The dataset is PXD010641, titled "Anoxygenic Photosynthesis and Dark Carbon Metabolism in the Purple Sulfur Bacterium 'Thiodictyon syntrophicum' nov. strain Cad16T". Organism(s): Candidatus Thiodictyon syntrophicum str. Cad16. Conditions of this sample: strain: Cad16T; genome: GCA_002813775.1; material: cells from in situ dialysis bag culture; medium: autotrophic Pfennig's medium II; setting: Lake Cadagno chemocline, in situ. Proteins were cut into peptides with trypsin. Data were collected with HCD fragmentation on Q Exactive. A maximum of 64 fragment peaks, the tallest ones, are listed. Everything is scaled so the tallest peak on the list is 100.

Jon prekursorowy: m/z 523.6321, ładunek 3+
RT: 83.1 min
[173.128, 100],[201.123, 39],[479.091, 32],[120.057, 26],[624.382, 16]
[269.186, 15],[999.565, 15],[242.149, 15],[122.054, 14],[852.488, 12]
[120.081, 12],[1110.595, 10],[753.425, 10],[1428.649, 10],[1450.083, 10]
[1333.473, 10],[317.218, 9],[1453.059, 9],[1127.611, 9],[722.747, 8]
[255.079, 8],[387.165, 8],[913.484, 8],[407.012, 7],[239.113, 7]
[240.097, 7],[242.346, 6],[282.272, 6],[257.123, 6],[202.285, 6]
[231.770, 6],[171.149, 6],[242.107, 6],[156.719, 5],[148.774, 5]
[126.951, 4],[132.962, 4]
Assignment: SLLQQFVEGLHVAK
Confidence: very strong, 99%
Chemical formula: C72H117N19O20
Theoretical neutral mass: 1567.8722 Da
Error: +1.4 ppm
Explained intensity: 52%
Bond coverage: 7 of 13
Protein: DUF3611 family protein (THSYN_18225, A0A2K8UAT4)
Taxon: Candidatus Thiodictyon
Residues the ladder does not order: S1-L2, L3-Q4, G9-H11, V12-K14
Fragment assignments: 120.081 is immonium F, 173.128 is a2, 201.123 is b2, 242.149 is int(LQ), 257.123 is int(QQ), 317.218 is y3, 624.382 is y6, 753.425 is y7, 852.488 is y8, 999.565 is y9, 1110.595 is y10-NH3, 1127.611 is y10